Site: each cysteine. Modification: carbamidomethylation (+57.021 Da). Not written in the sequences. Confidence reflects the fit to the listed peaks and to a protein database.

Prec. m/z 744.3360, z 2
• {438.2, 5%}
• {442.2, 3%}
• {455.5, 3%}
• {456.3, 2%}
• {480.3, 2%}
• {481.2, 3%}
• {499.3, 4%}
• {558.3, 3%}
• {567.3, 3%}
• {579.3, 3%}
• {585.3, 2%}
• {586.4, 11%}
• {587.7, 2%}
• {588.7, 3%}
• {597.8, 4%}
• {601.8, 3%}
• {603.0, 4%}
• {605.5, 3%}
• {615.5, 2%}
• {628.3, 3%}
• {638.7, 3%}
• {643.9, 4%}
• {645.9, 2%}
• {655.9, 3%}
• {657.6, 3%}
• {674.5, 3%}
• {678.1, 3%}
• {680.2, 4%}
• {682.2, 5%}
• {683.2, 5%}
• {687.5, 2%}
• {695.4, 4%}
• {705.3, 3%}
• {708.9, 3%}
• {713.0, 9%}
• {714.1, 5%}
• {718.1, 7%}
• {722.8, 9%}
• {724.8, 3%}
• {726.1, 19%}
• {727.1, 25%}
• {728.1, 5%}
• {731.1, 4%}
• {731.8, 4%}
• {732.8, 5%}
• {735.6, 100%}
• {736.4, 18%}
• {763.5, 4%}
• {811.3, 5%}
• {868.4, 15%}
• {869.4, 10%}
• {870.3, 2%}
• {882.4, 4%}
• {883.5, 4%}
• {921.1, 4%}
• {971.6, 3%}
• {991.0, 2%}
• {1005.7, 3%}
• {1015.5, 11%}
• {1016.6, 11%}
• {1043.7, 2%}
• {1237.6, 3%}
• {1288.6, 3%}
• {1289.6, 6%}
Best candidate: QAGSEFGEDSFVSK 0.99
Mods: none; Matched intensity: 38%; Backbone bonds with an ion: 7 of 13; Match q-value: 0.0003
Assigned peaks:
  480.3 y4
  567.3 y5
  682.2 y6
  811.3 y7
  868.4 y8
  1015.5 y9
  1288.6 y12
  603.0 b6-NH3
  735.6 precursor-H2O(2+)
  869.4 y8 iso1

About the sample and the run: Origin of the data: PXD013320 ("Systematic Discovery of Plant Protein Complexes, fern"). The sample under study is from Ceratopteris richardii. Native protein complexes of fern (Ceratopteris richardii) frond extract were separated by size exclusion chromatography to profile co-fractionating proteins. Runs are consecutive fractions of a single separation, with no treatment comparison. The sample: run type: fraction series; material: frond extract; extract: native extract, size exclusion chromatography. The enzyme used for digestion was trypsin. Acquisition was done on Orbitrap Fusion. Fragment tolerance: 0.5 m/z.